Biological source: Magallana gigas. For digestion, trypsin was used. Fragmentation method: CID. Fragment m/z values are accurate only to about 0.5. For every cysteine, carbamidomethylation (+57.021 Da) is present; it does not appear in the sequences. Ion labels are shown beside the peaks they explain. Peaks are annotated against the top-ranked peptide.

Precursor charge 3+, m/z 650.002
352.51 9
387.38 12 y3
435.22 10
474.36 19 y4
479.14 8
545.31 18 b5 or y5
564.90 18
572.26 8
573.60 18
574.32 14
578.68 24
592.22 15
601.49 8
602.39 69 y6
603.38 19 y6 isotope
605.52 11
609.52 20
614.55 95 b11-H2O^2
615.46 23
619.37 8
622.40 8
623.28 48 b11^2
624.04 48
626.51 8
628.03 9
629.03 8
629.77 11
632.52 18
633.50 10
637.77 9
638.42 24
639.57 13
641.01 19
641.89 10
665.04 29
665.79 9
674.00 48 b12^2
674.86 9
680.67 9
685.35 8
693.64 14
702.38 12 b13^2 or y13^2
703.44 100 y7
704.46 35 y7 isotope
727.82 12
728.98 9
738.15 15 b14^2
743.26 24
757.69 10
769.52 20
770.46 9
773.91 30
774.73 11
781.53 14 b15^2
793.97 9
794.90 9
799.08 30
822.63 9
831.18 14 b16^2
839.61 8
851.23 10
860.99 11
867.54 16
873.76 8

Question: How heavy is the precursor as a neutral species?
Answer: The value is 1946.984 Da, the product of (m/z − 1.00728) and 3.

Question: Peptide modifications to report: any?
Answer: No, there is none to report.

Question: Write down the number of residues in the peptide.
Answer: The peptide has 18 residues.

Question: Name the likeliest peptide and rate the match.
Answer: SPVFNHFSETVTGASVIR
Conf.: firm
Also possible: n/a